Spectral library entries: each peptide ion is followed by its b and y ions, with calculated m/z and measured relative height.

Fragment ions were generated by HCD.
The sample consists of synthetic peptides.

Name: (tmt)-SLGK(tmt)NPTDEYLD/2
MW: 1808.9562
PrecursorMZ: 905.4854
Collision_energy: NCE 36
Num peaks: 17
247.129 3 y2
317.202 10 b1
430.286 6 b2
487.308 3 b3
528.334 3 b6++
578.858 9 b7++
636.372 100 b8++
700.893 68 b9++
782.425 34 b10++
838.967 11 b11++
844.566 3 b4
852.362 2 y7
958.609 7 b5
1271.736 3 b8
1380.684 2 y10
1400.779 1 b9
1493.769 1 y11

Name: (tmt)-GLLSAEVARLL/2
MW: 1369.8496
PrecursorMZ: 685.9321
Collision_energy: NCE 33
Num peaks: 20
132.102 3 y1
245.186 11 y2
287.192 14 b1
400.276 29 b2
401.287 7 y3
472.324 5 y4
513.360 25 b3
563.843 100 b9++
571.393 29 y5
600.392 15 b4
620.385 33 b10++
671.429 21 b5
700.435 5 y6
771.472 8 y7
800.472 58 b6
858.504 24 y8
899.540 17 b7
970.577 9 b8
971.588 22 y9
1084.672 8 y10

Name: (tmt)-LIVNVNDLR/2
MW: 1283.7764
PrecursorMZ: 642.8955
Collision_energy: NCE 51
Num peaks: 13
175.119 85 y1
288.203 100 y2
343.254 85 b1
403.230 2 y3
456.338 57 b2
517.273 1 y4
555.407 23 b3
616.341 1 y5
669.450 20 b4
730.384 1 y6
768.518 1 b5
829.453 1 y7
942.537 1 y8

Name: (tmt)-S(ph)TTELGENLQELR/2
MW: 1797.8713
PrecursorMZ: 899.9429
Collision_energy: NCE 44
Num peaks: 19
175.119 100 y1
288.203 76 y2
397.169 15 b1
417.246 11 y3
498.216 2 b2
545.304 9 y4
658.388 12 y5
728.307 7 b4
772.431 21 y6
841.391 2 b5
898.412 4 b6
901.474 6 y7
958.495 14 y8
1027.455 2 b7
1071.579 16 y9
1141.498 2 b8
1200.622 3 y10
1301.670 4 y11
1402.717 3 y12